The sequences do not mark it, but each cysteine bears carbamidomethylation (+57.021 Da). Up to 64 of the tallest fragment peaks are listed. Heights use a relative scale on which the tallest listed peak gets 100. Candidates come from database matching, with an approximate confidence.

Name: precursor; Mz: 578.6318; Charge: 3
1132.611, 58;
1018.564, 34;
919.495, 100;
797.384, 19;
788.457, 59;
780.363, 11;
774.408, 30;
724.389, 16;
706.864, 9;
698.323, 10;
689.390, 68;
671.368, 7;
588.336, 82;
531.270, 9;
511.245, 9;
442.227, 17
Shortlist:
1. DATSNLNVMVTPTDKK (90%)
Mods: none
Theoretical neutral mass: 1732.8665 Da
Share of listed intensity explained: 87%
Bond coverage: 7 of 15
Species: Arabidopsis thaliana
Measured neutral mass: 1732.874 Da
Cleavage: one end was not made by the enzyme
Labelled peaks:
| m/z | ion |
|---|---|
| 919.495 | y8 |
| 588.336 | y5 |
| 689.390 | y6 |
| 788.457 | y7 |
| 1132.611 | y10 |
| 1018.564 | y9 |
| 774.408 | y14++ |
| 797.384 | b8-H2O |
| 698.323 | b7-H2O |
| 671.368 | y6-H2O |

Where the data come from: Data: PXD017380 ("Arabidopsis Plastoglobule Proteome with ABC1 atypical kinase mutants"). Source organism: Arabidopsis thaliana. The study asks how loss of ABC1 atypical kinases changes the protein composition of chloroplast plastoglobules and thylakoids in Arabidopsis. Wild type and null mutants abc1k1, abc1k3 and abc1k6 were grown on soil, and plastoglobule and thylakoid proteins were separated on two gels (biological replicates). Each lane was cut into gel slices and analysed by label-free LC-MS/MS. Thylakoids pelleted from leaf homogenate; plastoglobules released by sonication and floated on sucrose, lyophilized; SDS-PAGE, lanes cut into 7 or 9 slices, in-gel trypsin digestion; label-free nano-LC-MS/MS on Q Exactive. Conditions of this sample: strain: Col-0; time: 2.5 weeks growth; medium: soil, 16 hour photoperiod. The protease used was trypsin. The data come from Q Exactive.